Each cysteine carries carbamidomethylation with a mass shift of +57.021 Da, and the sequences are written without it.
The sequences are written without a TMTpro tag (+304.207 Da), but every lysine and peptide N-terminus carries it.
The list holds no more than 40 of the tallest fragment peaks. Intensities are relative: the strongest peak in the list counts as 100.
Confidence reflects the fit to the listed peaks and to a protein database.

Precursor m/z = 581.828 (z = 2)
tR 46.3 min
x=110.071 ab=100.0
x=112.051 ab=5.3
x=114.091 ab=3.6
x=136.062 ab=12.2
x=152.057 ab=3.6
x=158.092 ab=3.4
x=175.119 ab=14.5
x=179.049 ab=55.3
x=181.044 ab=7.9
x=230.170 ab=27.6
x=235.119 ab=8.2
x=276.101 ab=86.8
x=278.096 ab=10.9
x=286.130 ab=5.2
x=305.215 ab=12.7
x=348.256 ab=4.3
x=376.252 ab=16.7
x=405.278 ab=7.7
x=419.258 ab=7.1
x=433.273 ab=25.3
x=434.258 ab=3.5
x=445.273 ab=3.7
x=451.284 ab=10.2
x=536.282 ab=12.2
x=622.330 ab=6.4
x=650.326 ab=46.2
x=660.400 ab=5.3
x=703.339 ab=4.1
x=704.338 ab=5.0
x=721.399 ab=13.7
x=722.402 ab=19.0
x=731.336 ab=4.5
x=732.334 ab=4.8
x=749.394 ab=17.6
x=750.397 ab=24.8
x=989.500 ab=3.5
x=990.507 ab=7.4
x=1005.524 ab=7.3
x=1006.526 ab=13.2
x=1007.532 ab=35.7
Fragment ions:
ion	m/z
y1	175.119
b1	419.258
b3	660.400
y1-17	158.092
whole tag	305.215
Candidate sequences:
1. NLQAQER, probability 0.85
Modified residues: only the fixed ones; Elemental formula: C42[13C]7H84N14[15N]2O16; Intensity explained: 6%; Species: Homo sapiens; Order taken from the database: L2-Q3, A4-E6

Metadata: The sample comes from Homo sapiens. Protein digestion was performed with trypsin. The mass spectrometer used was Orbitrap Exploris 480, with HCD as the fragmentation method.